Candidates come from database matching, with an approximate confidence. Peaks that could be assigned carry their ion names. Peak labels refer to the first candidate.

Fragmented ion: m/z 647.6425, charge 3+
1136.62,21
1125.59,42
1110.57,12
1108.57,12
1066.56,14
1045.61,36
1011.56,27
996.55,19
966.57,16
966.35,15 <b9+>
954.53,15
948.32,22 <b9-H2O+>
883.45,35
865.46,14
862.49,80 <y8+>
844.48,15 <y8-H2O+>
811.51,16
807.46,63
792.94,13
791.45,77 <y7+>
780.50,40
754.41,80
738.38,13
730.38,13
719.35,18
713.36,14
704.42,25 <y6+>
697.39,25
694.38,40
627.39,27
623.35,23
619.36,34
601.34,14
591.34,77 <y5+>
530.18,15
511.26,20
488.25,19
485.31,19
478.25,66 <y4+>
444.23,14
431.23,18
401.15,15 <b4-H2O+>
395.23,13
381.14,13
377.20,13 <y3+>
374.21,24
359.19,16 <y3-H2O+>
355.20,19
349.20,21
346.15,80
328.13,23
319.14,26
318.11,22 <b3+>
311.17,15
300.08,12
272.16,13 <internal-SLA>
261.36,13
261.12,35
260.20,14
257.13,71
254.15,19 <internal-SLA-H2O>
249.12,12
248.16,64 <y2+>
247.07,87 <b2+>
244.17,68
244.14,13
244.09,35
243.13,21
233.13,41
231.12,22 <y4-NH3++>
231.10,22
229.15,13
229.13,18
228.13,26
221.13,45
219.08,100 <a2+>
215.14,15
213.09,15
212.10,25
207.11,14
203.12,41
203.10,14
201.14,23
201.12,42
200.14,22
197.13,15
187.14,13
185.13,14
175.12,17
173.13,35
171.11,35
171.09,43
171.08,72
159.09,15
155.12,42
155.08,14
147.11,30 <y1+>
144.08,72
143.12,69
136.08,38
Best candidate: DMATETDDSLASILTETK (very high)
PTMs: none
Monoisotopic mass: 1939.8932 Da
Precursor error: +6.4 ppm
Cleavages seen: 11 of 17
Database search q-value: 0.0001
Residues whose order the peaks leave open: D1-M2, T4-S9

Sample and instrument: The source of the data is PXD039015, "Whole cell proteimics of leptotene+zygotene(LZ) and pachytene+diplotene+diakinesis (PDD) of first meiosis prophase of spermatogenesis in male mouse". Species of origin: Mus musculus. Digested with trypsin. MS2 spectra: HCD, acquired on Q Exactive Plus.